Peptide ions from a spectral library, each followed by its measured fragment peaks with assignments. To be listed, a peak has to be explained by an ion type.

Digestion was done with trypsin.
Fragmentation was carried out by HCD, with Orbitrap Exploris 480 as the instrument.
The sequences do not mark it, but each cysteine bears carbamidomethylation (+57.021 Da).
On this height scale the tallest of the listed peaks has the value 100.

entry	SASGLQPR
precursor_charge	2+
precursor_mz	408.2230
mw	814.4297
m/e	Relative intensity	Annotation
101.071	29	immonium Q
112.087	15	immonium R-17
131.082	91	a2
159.077	53	b2
175.119	66	y1
272.172	29	y2
400.232	23	y3
570.336	32	y5
657.368	100	y6
Confidence: near certain, 98%

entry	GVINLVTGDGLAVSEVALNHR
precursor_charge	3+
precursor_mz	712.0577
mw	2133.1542
m/e	Relative intensity	Annotation
110.071	29	immonium H
129.102	34	a2
157.097	18	b2
175.119	15	y1
200.139	20	internal IN-28
228.134	58	internal IN
270.181	20	b3
327.203	11	internal VIN
341.218	16	internal INL
384.224	22	b4
426.224	17	y3
480.282	12	b5-17
497.308	20	b5
539.306	14	y4
610.342	31	y5
633.353	11	y12^2+
709.411	22	y6
719.375	22	y14^2+
769.900	71	y15^2+
819.433	54	y16^2+
838.454	20	y7
875.977	13	y17^2+
925.485	100	y8
932.996	15	y18^2+
1024.554	46	y9
1095.590	56	y10
1265.698	11	y12
1538.793	11	y15
Confidence: near certain, 99%

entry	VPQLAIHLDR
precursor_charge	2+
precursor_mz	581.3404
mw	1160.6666
m/e	Relative intensity	Annotation
101.071	25	immonium Q
110.071	7	immonium H
169.133	16	a2
175.119	31	y1
197.128	13	b2
226.118	31	internal PQ
325.187	8	b3
339.202	13	internal PQL
410.240	9	internal PQLA
474.274	8	y8-18^2+
474.767	12	y8-17^2+
483.280	7	y8^2+
531.806	100	y9^2+
540.289	22	y4
653.373	21	y5
724.410	42	y6
837.494	51	y7
948.529	6	y8-17
965.552	33	y8
1062.604	8	y9
Confidence: near certain, 99%

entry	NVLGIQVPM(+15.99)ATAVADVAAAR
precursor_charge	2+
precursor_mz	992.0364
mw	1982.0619
m/e	Relative intensity	Annotation
175.119	4	y1
186.123	16	a2
214.118	22	b2
228.134	3	internal QV
242.149	7	internal IQ
299.171	11	internal GIQ
327.202	12	b3
384.224	31	b4
388.230	4	y4
398.239	7	internal GIQV
412.255	9	internal LGIQ
469.313	7	a5
480.281	4	b5-17
487.298	9	y5
497.308	14	b5
608.340	8	b6-17
625.366	14	b6
630.324	16	y13^2+
673.362	5	y7
696.440	4	a7
707.409	8	b7-17
724.435	20	b7
772.431	3	y8
843.468	5	y9
944.516	6	y10
1015.554	4	y11
1195.642	62	y13-64
1259.641	100	y13
1294.711	8	y14-64
1358.710	14	y14
1422.769	7	y15-64
1486.773	11	y15
1656.871	3	y17
Confidence: near certain, 99%